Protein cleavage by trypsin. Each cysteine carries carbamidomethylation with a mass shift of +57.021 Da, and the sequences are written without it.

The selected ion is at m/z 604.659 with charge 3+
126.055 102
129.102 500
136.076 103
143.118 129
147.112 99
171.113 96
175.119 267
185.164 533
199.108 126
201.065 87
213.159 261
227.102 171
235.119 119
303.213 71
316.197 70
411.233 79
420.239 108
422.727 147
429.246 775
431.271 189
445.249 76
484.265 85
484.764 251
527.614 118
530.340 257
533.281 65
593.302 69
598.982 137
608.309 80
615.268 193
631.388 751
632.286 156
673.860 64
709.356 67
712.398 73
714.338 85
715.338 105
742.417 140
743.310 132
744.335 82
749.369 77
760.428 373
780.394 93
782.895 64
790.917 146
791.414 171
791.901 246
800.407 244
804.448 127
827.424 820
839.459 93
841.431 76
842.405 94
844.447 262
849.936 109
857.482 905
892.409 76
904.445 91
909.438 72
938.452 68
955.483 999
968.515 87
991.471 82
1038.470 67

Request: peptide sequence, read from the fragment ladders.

The precursor ion (m/z 604.659, charge 3+) has a neutral mass of 1810.955 Da.

From the C-terminus, the y series, with water plus one proton (19.018) as its origin:
y1 175.119: +156.101 = R
y2 303.213: +128.094 = K
y3 431.271: +128.058 = Q
y4 530.340: +99.069 = V
y5 631.388: +101.048 = T
y6 760.428: +129.040 = E
y7 857.482: +97.054 = P
Subtracting the last y ion from MH+: 954.48 = a gap (residues unknown)

b series (read from the N-terminus; start 1.007, a proton):
b2 213.159: +212.152 = a gap consistent with L/I + V
b ion 712.398: +499.239 = a gap (residues unknown)
b ion 827.424: +115.026 = D
b ion 955.483: +128.059 = Q

Result: (212.152 Da)(499.239 Da)DQPETVQKR, incomplete where a mass is shown.

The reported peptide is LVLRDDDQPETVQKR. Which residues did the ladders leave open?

212.152: LV, 212.152 by calculation
499.239: LRDD, 499.239 by calculation
The peptide's calculated mass is 1810.954 Da.

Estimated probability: 0.99
What each peak is: 175.119 (y1), 185.164 (a2), 199.108 (int. PE-CO), 213.159 (b2), 227.102 (int. PE), 303.213 (y2), 316.197 (y5 2+), 420.239 (y7-H2O 2+), 429.246 (y7 2+), 431.271 (y3), 484.265 (y8-H2O 2+), 484.764 (y8-NH3 2+), 530.340 (y4), 598.982 (precursor-NH3 3+), 631.388 (y5), 712.398 (b6), 742.417 (y6-H2O), 760.428 (y6), 791.901 (y13-NH3 2+), 800.407 (y13 2+), 827.424 (b7), 841.431 (y14-NH3 2+), 849.936 (y14 2+), 857.482 (y7), 938.452 (b8-NH3), 955.483 (b8), 968.515 (y8-NH3)